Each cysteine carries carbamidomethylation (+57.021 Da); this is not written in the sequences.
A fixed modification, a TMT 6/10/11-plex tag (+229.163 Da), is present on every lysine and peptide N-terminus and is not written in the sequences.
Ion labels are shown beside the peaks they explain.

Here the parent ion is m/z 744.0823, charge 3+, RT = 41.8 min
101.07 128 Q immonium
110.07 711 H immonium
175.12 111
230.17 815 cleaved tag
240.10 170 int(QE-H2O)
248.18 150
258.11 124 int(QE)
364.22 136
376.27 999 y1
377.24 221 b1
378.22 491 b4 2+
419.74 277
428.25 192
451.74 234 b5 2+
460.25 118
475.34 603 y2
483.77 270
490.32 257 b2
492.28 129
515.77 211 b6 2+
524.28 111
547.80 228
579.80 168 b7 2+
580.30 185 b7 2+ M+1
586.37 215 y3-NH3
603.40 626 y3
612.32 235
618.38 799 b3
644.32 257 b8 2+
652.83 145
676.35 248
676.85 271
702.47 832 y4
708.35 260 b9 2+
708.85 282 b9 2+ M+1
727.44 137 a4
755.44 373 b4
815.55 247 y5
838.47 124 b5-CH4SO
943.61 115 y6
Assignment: FLQHM(ox)QQEQIVQVK
Confidence: 0.99
Elemental formula: C94[13C]8H166N24[15N]2O27S | Mass error: -4.2 ppm | Backbone bonds with an ion: 13 of 13 | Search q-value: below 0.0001 | From protein: Eukaryotic translation initiation factor 2D (Eif2d, Q61211) | Protein positions: 307-320 | Taxon: Mus musculus | Neutral mass: 2229.225 Da | Stretches of unproven order: none

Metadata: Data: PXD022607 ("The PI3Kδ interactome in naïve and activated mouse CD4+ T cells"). This one is from Mus musculus. The proteins were cleaved with trypsin. Fragmentation: HCD; instrument: Q Exactive Plus.